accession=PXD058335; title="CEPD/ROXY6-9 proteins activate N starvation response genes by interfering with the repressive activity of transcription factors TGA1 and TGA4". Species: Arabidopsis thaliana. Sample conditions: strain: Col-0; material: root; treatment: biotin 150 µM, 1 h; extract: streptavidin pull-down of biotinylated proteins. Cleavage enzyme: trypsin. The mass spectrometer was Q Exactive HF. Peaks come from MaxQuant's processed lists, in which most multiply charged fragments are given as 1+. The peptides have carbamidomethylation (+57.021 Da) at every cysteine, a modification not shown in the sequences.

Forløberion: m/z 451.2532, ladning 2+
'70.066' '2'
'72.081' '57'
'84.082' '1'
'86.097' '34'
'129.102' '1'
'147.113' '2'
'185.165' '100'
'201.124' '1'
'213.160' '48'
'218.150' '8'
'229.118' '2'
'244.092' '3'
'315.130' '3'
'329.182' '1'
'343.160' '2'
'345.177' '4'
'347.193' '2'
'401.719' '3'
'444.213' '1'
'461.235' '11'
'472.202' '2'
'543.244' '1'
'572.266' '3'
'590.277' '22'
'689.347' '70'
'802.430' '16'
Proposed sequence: VLVENEAK [99%]
Modifications: none; Monoisotopic mass: 900.4916 Da; Error: +0.2 ppm; Intensity explained: 99%; Bond coverage: 7 of 7; Residues the ladder does not order: none
Assigned peaks: 72.081 is V immonium, 84.082 is K-NH3 immonium, 86.097 is L/I immonium, 129.102 is y1-H2O, 147.113 is y1, 185.165 is a2, 201.124 is y2-NH3, 213.160 is b2, 218.150 is y2, 229.118 is int VE, 244.092 is int EN, 315.130 is int NEA, 329.182 is y3-H2O, 343.160 is int VEN, 345.177 is y6 2+, 347.193 is y3, 401.719 is y7 2+, 444.213 is y4-NH3, 461.235 is y4, 472.202 is int VENE, 572.266 is y5-H2O, 590.277 is y5, 689.347 is y6, 802.430 is y7